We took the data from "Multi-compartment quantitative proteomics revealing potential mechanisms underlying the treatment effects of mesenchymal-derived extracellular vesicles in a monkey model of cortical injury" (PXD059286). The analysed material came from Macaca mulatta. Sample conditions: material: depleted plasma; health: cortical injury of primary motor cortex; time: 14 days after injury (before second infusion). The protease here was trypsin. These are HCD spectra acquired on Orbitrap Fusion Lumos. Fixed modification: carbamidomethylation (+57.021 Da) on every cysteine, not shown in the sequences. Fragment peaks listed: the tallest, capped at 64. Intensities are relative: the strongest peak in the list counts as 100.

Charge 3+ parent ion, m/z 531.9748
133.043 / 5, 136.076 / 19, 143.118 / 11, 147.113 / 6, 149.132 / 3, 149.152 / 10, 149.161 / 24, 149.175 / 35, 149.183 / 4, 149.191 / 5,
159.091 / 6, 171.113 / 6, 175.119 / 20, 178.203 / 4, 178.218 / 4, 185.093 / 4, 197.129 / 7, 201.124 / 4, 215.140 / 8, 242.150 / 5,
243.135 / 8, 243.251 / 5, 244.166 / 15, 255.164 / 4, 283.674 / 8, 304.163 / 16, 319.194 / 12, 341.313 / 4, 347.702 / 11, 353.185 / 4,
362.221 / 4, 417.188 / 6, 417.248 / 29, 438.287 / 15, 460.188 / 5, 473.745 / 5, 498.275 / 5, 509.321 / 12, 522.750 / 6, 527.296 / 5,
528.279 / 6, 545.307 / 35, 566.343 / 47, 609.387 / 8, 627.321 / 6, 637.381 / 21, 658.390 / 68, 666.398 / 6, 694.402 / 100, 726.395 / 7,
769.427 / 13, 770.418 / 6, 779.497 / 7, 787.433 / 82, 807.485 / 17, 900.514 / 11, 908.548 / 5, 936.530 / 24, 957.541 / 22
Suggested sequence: RAPLAGAGLELQLER (secure)
Mods: none
Molecular formula: C69H120N22O21
Calculated mass: 1592.8998 Da
Precursor error: +1.7 ppm
Share of listed intensity explained: 73%
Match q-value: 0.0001
Organism: Macaca mulatta
Measured neutral mass: 1592.903 Da
Fragment assignments: y1 (175.12) | y2 (304.16) | y3 (417.25) | y4 (545.31) | y5 (658.39) | y6 (787.43) | y7 (900.51) | y8 (957.54) | b4 (438.29) | b5 (509.32) | b5^2 (255.16) | b6 (566.34) | b6^2 (283.67) | b7 (637.38) | b7^2 (319.19) | b8 (694.40) | b8^2 (347.70) | b9 (807.49) | b10 (936.53) | y4-H2O (527.30) | y4-NH3 (528.28) | y6-H2O (769.43) | a7 (609.39) | a9 (779.50) | internal GL-CO (143.12) | internal GL (171.11) | internal LE-CO (215.14) | internal LQ (242.15) | internal LE (243.14)